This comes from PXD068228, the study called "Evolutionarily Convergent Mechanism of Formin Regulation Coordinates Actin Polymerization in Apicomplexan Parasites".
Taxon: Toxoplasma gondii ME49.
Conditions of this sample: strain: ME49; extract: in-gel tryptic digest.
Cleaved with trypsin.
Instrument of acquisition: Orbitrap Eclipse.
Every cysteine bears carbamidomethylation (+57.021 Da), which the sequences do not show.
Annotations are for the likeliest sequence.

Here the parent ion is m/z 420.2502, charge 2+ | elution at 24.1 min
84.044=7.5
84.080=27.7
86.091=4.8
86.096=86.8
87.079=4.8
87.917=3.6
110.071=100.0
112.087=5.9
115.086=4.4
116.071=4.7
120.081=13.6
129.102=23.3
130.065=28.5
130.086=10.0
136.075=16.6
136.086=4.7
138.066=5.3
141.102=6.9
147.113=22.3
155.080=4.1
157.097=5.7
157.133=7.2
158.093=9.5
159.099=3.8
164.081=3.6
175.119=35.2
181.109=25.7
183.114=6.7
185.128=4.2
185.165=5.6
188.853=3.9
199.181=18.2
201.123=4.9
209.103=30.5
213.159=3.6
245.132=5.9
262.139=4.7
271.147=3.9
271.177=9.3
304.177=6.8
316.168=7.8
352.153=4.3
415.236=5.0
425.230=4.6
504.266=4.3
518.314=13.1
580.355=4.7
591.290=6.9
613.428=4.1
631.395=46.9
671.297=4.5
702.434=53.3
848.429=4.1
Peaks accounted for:
imm. L/I 86.10
imm. H 110.07
imm. R-NH3 112.09
int. AL-CO 157.13
y1-NH3 158.09
y1 175.12
a2 181.11
int. AL 185.13
int. VI-CO 185.17
b2 209.10
int. VI 213.16
int. LM 245.13
y2-NH3 271.18
b3-H2O 304.18
int. ALM 316.17
int. ALMV 415.24
y4 518.31
y5 631.40
y6 702.43
Likeliest peptide: HALMVIR
Reliability: secure
Chemical formula: C37H66N12O8S
Error: +1.3 ppm
Share of listed intensity explained: 62%
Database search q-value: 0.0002
From protein: Non-specific serine/threonine protein kinase (TGME49_268370, S8F440)
Position in protein: 2546-2552
Order taken from the database: M4-I6